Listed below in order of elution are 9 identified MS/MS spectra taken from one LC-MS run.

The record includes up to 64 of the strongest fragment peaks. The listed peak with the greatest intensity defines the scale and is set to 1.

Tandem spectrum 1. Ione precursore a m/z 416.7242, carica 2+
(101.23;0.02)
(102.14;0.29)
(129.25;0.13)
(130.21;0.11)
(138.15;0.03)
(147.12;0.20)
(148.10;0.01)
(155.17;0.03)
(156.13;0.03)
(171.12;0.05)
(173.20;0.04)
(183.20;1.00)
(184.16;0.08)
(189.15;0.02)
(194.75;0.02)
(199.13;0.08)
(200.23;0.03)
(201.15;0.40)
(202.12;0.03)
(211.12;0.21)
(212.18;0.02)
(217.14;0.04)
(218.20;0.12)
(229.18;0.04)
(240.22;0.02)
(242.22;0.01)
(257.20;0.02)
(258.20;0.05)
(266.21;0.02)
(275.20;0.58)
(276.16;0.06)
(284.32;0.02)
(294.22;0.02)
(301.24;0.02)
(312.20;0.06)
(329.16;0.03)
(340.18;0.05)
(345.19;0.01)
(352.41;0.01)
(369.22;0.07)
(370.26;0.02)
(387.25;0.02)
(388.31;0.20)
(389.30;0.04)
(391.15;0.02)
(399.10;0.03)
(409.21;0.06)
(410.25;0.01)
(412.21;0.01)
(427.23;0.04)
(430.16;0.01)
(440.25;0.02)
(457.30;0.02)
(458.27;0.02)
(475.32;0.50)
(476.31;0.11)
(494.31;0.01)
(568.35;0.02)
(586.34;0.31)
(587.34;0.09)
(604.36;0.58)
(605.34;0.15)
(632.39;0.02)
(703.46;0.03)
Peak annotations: {"y1 +K": 147.12, "y2 +A": 218.20, "y3 +G": 275.20, "y4 +L": 388.31, "y4 2+": 194.75, "y5 +S": 475.32, "y6 +E": 604.36, "y7 +V": 703.46, "b2 +EV": 229.18, "y3-NH3": 258.20, "b2-H2O": 211.12, "b3-H2O": 340.18, "b4-H2O": 427.23, "a1": 102.14, "a2": 201.15, "y1-H2O or y3-H2O 2+": 129.25, "y4 iso1": 389.30, "y5 iso1": 476.31, "y6 iso1": 605.34}
Proposed peptides:
1) EVESLGAK - almost certain, 99%
Calculated mass: 831.4338 Da | Error: +0.1 ppm | Intensity explained: 59% | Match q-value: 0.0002 | Protein's organism: Ruminiclostridium cellulolyticum | Stretches of unproven order: none

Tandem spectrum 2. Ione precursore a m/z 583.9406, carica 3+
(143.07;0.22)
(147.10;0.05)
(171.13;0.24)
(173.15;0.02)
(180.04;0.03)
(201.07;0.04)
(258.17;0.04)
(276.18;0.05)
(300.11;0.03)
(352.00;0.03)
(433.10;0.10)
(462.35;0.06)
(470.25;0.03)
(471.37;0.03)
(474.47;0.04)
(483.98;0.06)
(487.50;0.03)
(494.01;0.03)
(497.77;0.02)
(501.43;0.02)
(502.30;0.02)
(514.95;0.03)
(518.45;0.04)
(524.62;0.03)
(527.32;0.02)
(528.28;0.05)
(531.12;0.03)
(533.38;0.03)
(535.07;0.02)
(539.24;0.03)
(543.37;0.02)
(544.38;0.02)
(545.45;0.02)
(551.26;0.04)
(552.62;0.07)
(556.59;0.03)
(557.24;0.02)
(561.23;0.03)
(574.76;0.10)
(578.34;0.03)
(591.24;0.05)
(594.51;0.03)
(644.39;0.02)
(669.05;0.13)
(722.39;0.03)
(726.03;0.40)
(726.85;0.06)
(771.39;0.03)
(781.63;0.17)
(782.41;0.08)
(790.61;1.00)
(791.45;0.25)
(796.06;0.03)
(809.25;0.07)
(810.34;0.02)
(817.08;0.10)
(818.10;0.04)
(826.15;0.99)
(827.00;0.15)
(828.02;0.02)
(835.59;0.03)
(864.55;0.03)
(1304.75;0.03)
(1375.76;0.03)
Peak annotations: {"y1 +K": 147.10, "y2 +E": 276.18, "y5 +ESV": 591.24, "y6 +M": 722.39, "y12 2+": 669.05, "y13 2+ +N": 726.03, "y14 2+ +E": 790.61, "y15 2+ +A": 826.15, "b2 +VA": 171.13, "b3 +E": 300.11, "b10 2+": 514.95, "y2-H2O": 258.17, "y14-H2O 2+": 781.63, "y15-H2O 2+": 817.08, "a2": 143.07}
Proposed peptides:
1) VAENGRANESMESVEK - almost certain, 99%
Calculated mass: 1748.7999 Da | Error: +0.0 ppm | Intensity explained: 62% | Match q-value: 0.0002 | Protein's organism: Ruminiclostridium cellulolyticum | Stretches of unproven order: G5-S10, E12-V14

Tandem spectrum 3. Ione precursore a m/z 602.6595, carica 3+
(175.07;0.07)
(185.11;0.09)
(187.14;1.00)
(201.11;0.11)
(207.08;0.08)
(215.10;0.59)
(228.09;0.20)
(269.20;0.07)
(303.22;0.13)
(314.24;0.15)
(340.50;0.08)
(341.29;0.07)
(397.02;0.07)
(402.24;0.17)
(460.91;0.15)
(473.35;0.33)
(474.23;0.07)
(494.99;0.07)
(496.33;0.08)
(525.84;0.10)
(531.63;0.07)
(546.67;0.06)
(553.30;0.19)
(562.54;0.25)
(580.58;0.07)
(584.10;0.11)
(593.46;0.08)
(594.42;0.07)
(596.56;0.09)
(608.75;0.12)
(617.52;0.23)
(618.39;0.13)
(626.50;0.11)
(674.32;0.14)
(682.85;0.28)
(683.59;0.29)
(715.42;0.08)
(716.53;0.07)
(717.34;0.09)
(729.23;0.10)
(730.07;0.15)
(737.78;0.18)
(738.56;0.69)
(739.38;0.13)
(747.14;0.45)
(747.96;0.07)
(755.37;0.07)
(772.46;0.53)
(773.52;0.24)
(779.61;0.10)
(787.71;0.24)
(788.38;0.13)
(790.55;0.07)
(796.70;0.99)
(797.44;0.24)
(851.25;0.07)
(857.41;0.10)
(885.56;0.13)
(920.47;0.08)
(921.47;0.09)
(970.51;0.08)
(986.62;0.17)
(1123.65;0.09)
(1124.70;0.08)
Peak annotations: {"y1 +R": 175.07, "y2 +Q": 303.22, "y3 +V": 402.24, "y4 +A": 473.35, "y6 +NQ": 715.42, "y7 +G": 772.46, "y8 +I": 885.56, "y9 +T": 986.62, "y10 +H": 1123.65, "y10 2+": 562.54, "y11 2+ +Q": 626.50, "y12 2+ +L": 682.85, "y13 2+ +Q": 747.14, "y14 2+ +V": 796.70, "y14 3+": 531.63, "b2 +DV": 215.10, "b3 +V": 314.24, "b8": 921.47, "y7-NH3": 755.37, "y11-H2O 2+": 617.52, "a2": 187.14, "y4 iso1": 474.23, "y7 iso1": 773.52, "y10 iso1": 1124.70}
Proposed peptides:
1) DVVQLQHTIGNQAVQR - almost certain, 99%
Calculated mass: 1804.9544 Da | Error: +1.3 ppm | Intensity explained: 56% | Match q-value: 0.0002 | Protein's organism: Ruminiclostridium cellulolyticum | Stretches of unproven order: D1-V2, N11-Q12

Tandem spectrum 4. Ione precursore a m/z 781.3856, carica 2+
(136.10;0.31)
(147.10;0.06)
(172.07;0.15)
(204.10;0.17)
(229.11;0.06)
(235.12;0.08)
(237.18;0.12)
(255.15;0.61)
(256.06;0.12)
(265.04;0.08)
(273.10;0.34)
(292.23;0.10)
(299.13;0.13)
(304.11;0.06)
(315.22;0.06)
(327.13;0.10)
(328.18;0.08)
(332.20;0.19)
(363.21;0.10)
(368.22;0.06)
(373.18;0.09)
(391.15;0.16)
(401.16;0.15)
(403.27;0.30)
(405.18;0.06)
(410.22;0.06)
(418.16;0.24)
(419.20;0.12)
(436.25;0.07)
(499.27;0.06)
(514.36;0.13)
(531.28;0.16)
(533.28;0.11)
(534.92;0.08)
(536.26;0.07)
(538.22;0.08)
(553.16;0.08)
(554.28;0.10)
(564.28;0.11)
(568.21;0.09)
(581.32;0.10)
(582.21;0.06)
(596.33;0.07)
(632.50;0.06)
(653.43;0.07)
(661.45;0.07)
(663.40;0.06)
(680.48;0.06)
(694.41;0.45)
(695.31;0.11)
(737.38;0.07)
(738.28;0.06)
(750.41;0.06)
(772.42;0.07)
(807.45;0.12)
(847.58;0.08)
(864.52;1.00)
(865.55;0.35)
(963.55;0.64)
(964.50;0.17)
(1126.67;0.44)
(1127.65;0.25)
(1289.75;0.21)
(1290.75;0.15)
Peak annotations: {"y1 +K": 147.10, "y2 +G": 204.10, "y3 +Q": 332.20, "y4 +A": 403.27, "y5 +Q": 531.28, "y6 +Y": 694.41, "y7 +I": 807.45, "y8 +G": 864.52, "y9 +V": 963.55, "y10 +Y": 1126.67, "y10 2+": 564.28, "y11 +Y": 1289.75, "b2 +NG": 172.07, "b3 +T": 273.10, "b4 +Y": 436.25, "y3-NH3": 315.22, "y5-NH3": 514.36, "y8-NH3": 847.58, "b3-H2O": 255.15, "b4-H2O": 418.16, "b5-H2O": 581.32, "b7-H2O": 737.38, "parent-H2O 2+": 772.42, "imm Y": 136.10, "y6 iso1": 695.31, "y8 iso1": 865.55, "y9 iso1": 964.50, "y10 iso1": 1127.65, "y11 iso1": 1290.75}
Proposed peptides:
1) NGTYYVGIYQAQGK - almost certain, 99%
Calculated mass: 1560.7573 Da | Error: -0.4 ppm | Intensity explained: 71% | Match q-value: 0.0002 | Protein's organism: Ruminiclostridium cellulolyticum | Stretches of unproven order: N1-G2

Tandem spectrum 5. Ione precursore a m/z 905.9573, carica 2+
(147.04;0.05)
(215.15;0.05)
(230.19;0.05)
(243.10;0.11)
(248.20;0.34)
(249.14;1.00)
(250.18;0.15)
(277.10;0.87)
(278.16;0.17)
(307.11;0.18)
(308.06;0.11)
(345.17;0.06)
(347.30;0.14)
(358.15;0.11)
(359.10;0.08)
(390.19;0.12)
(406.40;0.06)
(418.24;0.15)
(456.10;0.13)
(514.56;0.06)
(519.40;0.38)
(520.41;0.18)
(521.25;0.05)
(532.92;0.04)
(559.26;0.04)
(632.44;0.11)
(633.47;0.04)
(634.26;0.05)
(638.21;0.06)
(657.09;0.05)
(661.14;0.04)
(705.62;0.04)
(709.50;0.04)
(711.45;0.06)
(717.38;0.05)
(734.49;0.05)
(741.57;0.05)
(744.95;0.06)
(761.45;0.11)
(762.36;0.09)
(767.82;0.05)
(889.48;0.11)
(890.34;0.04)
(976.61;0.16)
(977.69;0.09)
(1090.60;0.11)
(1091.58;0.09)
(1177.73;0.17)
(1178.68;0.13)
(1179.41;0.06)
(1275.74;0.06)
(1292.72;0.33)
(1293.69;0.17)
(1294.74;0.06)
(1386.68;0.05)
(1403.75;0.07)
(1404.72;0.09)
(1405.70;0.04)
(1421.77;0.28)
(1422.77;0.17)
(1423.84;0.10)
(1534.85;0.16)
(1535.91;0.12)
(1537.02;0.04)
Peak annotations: {"y1 +K": 147.04, "y2 +T": 248.20, "y3 +V": 347.30, "y4 +A": 418.24, "y6 +IT": 632.44, "y7 +E": 761.45, "y8 +Q": 889.48, "y9 +S": 976.61, "y10 +N": 1090.60, "y11 +S": 1177.73, "y12 +D": 1292.72, "y13 +E": 1421.77, "y13 2+": 711.45, "y14 +I": 1534.85, "b2 +IY": 277.10, "b3 +I": 390.19, "b5 +ED": 634.26, "y2-H2O": 230.19, "y13-H2O": 1403.75, "y13-NH3": 1404.72, "a2": 249.14, "y5 or b4": 519.40, "y6 iso1": 633.47, "y8 iso1": 890.34, "y9 iso1": 977.69, "y10 iso1": 1091.58, "y11 iso1": 1178.68, "y12 iso1": 1293.69, "y13-NH3 iso1": 1405.70, "y13 iso1": 1422.77, "y14 iso1": 1535.91}
Proposed peptides:
1) IYIEDSNSQEITAVTK - almost certain, 99%
Calculated mass: 1809.8996 Da | Error: +0.2 ppm | Intensity explained: 70% | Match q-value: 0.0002 | Protein's organism: Ruminiclostridium cellulolyticum | Stretches of unproven order: I1-Y2, I11-T12

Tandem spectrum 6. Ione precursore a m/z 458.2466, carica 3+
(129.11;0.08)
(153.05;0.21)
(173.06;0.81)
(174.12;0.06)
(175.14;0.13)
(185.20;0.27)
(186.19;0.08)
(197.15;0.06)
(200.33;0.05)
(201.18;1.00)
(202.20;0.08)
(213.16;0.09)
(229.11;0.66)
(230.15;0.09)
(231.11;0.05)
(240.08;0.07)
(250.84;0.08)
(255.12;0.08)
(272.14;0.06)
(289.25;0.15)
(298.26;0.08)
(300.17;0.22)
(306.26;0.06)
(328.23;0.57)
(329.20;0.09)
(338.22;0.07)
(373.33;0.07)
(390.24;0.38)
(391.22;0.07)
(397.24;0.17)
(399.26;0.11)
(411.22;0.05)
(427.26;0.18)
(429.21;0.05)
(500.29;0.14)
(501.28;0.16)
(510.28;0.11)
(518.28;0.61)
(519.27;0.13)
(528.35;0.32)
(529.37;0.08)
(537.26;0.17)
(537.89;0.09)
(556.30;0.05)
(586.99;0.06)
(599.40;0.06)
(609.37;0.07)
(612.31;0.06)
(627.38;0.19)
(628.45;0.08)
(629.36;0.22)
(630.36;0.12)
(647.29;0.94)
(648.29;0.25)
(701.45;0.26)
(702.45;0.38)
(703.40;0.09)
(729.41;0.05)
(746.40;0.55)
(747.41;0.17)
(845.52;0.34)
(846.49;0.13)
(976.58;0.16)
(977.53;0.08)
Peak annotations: {"y1 +R": 175.14, "y2 +N": 289.25, "y3 +T": 390.24, "y4 +Q": 518.28, "y5 +E": 647.29, "y6 +V": 746.40, "y7 +V": 845.52, "y8 +M": 976.58, "y9 2+ +P": 537.26, "y10 2+ +V": 586.99, "b2 +SL": 201.18, "b3 +V": 300.17, "b4 +P": 397.24, "b5 +M": 528.35, "b6 +V": 627.38, "y4-NH3": 501.28, "y5-H2O": 629.36, "y6-NH3": 729.41, "b5-H2O": 510.28, "b6-H2O": 609.37, "a2": 173.06, "y4-H2O or a5": 500.29, "y3 iso1": 391.22, "y4 iso1": 519.27, "b5 iso1": 529.37, "b6 iso1": 628.45, "y5 iso1": 648.29, "y6 iso1": 747.41, "y7 iso1": 846.49, "y8 iso1": 977.53}
Proposed peptides:
1) SLVPMVVEQTNR - almost certain, 99%
Calculated mass: 1371.7180 Da | Error: -0.0 ppm | Intensity explained: 64% | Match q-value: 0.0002 | Protein's organism: Ruminiclostridium cellulolyticum | Stretches of unproven order: S1-L2

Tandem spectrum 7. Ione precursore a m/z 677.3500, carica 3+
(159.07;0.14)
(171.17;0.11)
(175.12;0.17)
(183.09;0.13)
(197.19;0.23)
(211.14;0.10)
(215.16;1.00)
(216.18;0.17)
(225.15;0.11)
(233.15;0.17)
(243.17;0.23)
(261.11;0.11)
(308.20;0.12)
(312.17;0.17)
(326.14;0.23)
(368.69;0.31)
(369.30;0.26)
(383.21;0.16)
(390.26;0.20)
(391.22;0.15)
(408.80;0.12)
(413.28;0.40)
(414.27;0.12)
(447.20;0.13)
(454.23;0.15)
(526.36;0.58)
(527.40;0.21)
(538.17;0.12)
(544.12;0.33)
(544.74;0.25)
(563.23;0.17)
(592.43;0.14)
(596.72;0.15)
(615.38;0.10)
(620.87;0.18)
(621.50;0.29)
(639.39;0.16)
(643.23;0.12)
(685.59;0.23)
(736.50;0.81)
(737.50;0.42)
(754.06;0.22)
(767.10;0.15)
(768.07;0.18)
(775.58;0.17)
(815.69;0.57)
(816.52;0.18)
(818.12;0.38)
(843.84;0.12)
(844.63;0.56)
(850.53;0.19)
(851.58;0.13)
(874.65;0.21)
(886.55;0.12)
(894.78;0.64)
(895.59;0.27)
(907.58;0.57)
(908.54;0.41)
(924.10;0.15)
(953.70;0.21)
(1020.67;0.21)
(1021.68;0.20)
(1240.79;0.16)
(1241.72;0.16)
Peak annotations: {"y1 +R": 175.12, "y2 +H": 312.17, "y3 +T": 413.28, "y4 +I": 526.36, "y5 +I": 639.39, "y6 +P": 736.50, "y6 2+": 368.69, "y7 +N": 850.53, "y8 +G": 907.58, "y9 +I": 1020.67, "y10 2+ +Y": 592.43, "y11 +G": 1240.79, "y11 2+": 620.87, "y12 2+ +E": 685.59, "y13 2+ +Y": 767.10, "y14 2+ +P": 815.69, "y14 3+": 544.12, "y15 2+ +G": 843.84, "y15 3+": 563.23, "y16 2+ +T": 894.78, "b2 +EI": 243.17, "b2-H2O": 225.15, "b3-H2O": 326.14, "b4-H2O": 383.21, "a2": 215.16, "y3 iso1": 414.27, "y4 iso1": 527.40, "y6 iso1": 737.50, "y7 iso1": 851.58, "y8 iso1": 908.54}
Proposed peptides:
1) EITGPYEGYIGNPIITHR - almost certain, 99%
Calculated mass: 2029.0269 Da | Error: +0.6 ppm | Intensity explained: 59% | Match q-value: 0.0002 | Protein's organism: Ruminiclostridium cellulolyticum | Stretches of unproven order: E1-I2

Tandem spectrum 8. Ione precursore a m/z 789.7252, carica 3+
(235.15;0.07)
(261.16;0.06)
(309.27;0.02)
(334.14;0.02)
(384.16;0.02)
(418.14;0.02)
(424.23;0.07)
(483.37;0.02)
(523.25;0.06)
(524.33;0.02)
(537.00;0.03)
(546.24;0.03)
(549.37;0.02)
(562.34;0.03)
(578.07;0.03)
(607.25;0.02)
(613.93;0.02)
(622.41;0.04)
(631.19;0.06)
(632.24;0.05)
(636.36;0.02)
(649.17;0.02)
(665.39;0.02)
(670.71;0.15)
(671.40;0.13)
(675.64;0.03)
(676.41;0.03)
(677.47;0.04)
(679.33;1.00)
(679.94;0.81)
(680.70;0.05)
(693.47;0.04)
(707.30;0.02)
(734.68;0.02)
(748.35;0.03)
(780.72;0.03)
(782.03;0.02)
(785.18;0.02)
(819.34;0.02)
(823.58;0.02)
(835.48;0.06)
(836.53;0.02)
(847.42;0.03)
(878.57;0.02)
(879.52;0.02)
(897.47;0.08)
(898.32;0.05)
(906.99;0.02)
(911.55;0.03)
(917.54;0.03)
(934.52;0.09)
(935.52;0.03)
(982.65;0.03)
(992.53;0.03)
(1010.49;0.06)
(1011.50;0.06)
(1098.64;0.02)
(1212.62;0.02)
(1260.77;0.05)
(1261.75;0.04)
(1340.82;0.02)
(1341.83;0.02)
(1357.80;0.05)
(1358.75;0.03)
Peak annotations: {"y2 +NK": 261.16, "y3 +Y": 424.23, "y4 +V": 523.25, "y5 +I": 636.36, "y6 +G": 693.47, "y8 +GQ": 878.57, "y12": 1260.77, "y13 +P": 1357.80, "y13 2+": 679.33, "b6": 677.47, "b8 +YG": 897.47, "b9 +I": 1010.49, "b5-H2O": 546.24, "a2": 235.15, "y13-H2O 2+ or y13-NH3 2+": 670.71, "y4 iso1": 524.33, "b8 iso1": 898.32, "y12 iso1": 1261.75, "y13 iso1": 1358.75}
Proposed peptides:
1) YVGEDIYGIPPNGNGQGIVYNK - almost certain, 99%
Calculated mass: 2366.1543 Da | Error: -0.2 ppm | Intensity explained: 47% | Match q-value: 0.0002 | Protein's organism: Ruminiclostridium cellulolyticum | Stretches of unproven order: Y1-I6, Y7-G8, P11-N14, G15-Q16, N21-K22

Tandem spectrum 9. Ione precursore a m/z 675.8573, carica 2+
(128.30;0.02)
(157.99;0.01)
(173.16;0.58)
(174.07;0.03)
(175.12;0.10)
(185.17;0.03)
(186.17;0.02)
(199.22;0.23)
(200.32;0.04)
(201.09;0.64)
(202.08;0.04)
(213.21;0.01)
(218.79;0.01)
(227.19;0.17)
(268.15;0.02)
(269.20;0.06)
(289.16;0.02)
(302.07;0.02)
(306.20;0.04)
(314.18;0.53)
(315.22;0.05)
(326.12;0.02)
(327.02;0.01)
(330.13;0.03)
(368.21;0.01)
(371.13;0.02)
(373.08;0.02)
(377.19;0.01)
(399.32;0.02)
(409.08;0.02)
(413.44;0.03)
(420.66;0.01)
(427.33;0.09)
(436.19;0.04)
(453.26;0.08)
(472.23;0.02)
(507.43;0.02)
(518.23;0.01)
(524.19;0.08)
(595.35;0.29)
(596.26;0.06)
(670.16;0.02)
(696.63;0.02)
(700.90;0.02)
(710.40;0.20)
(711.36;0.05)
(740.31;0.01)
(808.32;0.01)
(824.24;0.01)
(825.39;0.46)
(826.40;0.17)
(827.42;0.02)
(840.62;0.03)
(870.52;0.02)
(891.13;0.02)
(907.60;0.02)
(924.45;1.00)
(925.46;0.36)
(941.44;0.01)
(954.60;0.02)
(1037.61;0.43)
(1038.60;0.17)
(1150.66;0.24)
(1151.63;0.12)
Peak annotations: {"y1 +R": 175.12, "y2 +M": 306.20, "y3 +F": 453.26, "y4 +A": 524.19, "y5 +A": 595.35, "y6 +D": 710.40, "y7 +D": 825.39, "y7 2+": 413.44, "y8 +V": 924.45, "y9 +I": 1037.61, "y10 +L": 1150.66, "b2 +SI": 201.09, "b3 +L": 314.18, "b4 +I": 427.33, "y2-NH3": 289.16, "y3-NH3": 436.19, "a2": 173.16, "a4": 399.32, "y5 iso1": 596.26, "y6 iso1": 711.36, "y7 iso1": 826.40, "y8 iso1": 925.46, "y9 iso1": 1038.60, "y10 iso1": 1151.63}
Proposed peptides:
1) SILIVDDAAFMR - almost certain, 99%
Calculated mass: 1349.7013 Da | Error: -0.9 ppm | Intensity explained: 83% | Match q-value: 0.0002 | Protein's organism: Ruminiclostridium cellulolyticum | Stretches of unproven order: S1-I2

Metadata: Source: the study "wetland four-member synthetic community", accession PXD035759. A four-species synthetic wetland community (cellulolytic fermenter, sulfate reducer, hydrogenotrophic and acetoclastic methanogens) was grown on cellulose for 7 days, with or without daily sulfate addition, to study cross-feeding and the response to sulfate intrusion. Sample details: organism: Ruminiclostridium cellulolyticum + Desulfovibrio vulgaris + Methanospirillum hungatei + Methanosaeta concilii; strain: H10 + Hildenborough + JF-1 + GP6; material: cells (quad-culture cell pellet); medium: modified VM medium with 10 g/L cellulose. The digest was prepared with trypsin. Acquired on LTQ Orbitrap Elite with HCD. Fragment tolerance: 0.5 m/z.